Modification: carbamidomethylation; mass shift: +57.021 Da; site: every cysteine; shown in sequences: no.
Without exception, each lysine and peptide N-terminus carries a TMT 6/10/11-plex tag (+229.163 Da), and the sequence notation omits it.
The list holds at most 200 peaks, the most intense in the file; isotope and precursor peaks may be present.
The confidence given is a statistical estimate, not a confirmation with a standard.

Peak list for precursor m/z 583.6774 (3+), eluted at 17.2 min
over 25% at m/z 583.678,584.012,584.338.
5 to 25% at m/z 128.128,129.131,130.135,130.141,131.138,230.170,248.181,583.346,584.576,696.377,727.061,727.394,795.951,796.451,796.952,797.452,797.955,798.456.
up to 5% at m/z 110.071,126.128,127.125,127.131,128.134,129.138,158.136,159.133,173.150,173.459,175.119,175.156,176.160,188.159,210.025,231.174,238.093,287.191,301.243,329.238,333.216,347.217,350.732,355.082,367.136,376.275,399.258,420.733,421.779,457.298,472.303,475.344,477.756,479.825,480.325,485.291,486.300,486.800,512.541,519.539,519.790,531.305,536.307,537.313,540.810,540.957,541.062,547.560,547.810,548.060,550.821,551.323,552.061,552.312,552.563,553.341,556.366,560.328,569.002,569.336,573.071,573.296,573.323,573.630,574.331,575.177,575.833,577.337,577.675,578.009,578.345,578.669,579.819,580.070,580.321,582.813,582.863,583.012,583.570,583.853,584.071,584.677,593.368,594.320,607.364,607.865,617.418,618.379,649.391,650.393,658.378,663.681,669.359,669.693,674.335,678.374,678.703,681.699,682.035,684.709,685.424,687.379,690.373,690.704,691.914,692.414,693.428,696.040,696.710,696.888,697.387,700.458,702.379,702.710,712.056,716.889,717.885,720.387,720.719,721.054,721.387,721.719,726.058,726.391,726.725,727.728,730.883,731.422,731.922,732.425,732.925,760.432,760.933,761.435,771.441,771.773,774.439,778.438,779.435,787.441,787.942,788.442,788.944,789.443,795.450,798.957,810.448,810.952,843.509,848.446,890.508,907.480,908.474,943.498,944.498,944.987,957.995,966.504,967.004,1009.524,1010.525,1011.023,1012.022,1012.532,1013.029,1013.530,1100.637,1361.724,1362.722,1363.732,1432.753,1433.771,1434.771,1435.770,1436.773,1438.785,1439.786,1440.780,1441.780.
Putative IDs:
- GPTKEELCK, 0.99
Chemical formula: C68[13C]12H136N15[15N]3O22S
Calculated mass: 1748.0111 Da
Precursor error: -0.4 ppm
Share of listed intensity explained: 45%
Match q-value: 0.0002
Protein match: Protein Niban 2 (NIBAN2, Q96TA1)
Taxon: Homo sapiens
Observed mass: 1748.010 Da
Matched peaks: 126.13: tag reporter, 127.13: tag reporter, 127.13: tag reporter, 128.13: tag reporter, 128.13: tag reporter, 129.13: tag reporter, 129.14: tag reporter, 130.14: tag reporter, 130.14: tag reporter, 131.14: tag reporter, 230.17: tag ion, 231.17: tag ion iso1, 287.19: b1, 376.28: y1, 421.78: b4^2, 457.30: a3, 485.29: b3, 486.30: b5^2, 486.80: b5^2 iso1, 536.31: y2, 537.31: y2 iso1, 550.82: b6^2, 551.32: b6^2 iso1, 577.68: precursor-H2O^3, 578.01: precursor-H2O^3 iso1, 578.35: precursor-H2O^3 iso2, 583.68: precursor^3, 584.01: precursor^3 iso1, 607.36: b7^2, 607.87: b7^2 iso1, 649.39: y3, 650.39: y3 iso1, 678.37: b8-H2O^2, 687.38: b8^2, 731.92: y8^2, 732.43: y8^2 iso1, 732.93: y8^2 iso2, 778.44: y4, 779.44: y4 iso1, 907.48: y5, 1100.64: b6

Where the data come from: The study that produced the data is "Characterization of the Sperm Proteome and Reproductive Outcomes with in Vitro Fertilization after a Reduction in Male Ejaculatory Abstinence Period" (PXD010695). Species: Homo sapiens. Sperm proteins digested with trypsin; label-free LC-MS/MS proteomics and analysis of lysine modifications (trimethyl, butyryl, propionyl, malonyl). Conditions of this sample: material: sperm from semen; clinical group: normal. Digested with trypsin. Instrument: Orbitrap Fusion (fragmentation by HCD).